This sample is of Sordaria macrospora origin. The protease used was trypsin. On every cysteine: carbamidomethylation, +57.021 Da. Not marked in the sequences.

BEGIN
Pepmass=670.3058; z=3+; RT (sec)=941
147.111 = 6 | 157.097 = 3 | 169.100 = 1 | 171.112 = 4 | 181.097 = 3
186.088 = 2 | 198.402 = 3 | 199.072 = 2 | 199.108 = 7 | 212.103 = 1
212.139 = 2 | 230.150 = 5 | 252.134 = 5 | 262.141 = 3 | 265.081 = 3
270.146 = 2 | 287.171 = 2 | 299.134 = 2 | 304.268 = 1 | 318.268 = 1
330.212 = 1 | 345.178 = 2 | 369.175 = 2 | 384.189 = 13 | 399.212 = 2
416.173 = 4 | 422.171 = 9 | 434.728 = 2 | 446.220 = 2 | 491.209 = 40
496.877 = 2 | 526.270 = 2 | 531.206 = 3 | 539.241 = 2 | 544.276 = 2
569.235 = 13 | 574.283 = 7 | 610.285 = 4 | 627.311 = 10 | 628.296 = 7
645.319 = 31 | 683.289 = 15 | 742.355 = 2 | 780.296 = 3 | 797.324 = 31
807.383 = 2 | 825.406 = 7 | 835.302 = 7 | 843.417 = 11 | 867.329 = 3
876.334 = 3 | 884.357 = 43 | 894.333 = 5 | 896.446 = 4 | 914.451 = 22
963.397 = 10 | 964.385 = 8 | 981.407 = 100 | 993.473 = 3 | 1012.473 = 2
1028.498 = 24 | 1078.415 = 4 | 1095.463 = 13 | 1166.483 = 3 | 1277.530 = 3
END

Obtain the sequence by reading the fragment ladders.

In neutral form, the 3+ precursor at m/z 670.3058 has a mass of 2007.896 Da.

Start at 19.018 (water plus a proton) and follow the y series from the C-terminus:
y1 147.111: +128.093 = K
y2 262.141: +115.030 = D
y3 422.171: +160.030 = C(+57.02)
y4 569.235: +147.064 = F
y5 683.289: +114.054 = N
y6 797.324: +114.035 = N
y7 884.357: +87.033 = S
y8 981.407: +97.050 = P
y9 1095.463: +114.056 = N
y10 1166.483: +71.020 = A
Taking the last y ion from MH+ leaves 842.42 = unidentified residues

Series: b; read from: N-terminus; start: a proton (1.007):
b2 230.150: +229.143 = possibly K + T
b3 345.178: +115.028 = D
b4 446.220: +101.042 = T
b5 574.283: +128.063 = Q
b6 645.319: +71.036 = A
b8 843.417: +198.098 = possibly P + T
b9 914.451: +71.034 = A
b10 1028.498: +114.047 = N

Together the steps give <gap 229.143>DTQA<gap 198.098>ANPSNNFCDK, with each open stretch written as its mass.

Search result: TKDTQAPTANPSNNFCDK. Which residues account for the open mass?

- TK: calculated 229.143, observed 229.143
- PT: calculated 198.100, observed 198.098
The peptide's calculated mass is 2007.896 Da.

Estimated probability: 0.99
Assigned peaks: 981.407 (y8) | 884.357 (y7) | 491.209 (y8++) | 797.324 (y6) | 645.319 (b6) | 1028.498 (b10) | 914.451 (b9) | 683.289 (y5) | 1095.463 (y9) | 569.235 (y4) | 384.189 (internal-PTAN) | 843.417 (b8) | 627.311 (b6-H2O) | 963.397 (y8-H2O) | 422.171 (y3) | 964.385 (y8-NH3) | 574.283 (b5) | 825.406 (b8-H2O) | 199.108 (internal-PT) | 628.296 (b6-NH3) | 147.111 (y1) | 252.134 (internal-APT-H2O) | 230.150 (b2) | 896.446 (b9-H2O) | 1078.415 (y9-NH3) | 171.112 (internal-PT-CO) | 262.141 (y2) | 181.097 (internal-PT-H2O) | 1166.483 (y10) | 780.296 (y6-NH3) | 867.329 (y7-NH3) | 212.139 (b2-H2O) | 186.088 (internal-AN) | 270.146 (internal-APT) | 446.220 (b4) | 299.134 (internal-NPS) | 345.178 (b3) | 212.103 (internal-NP)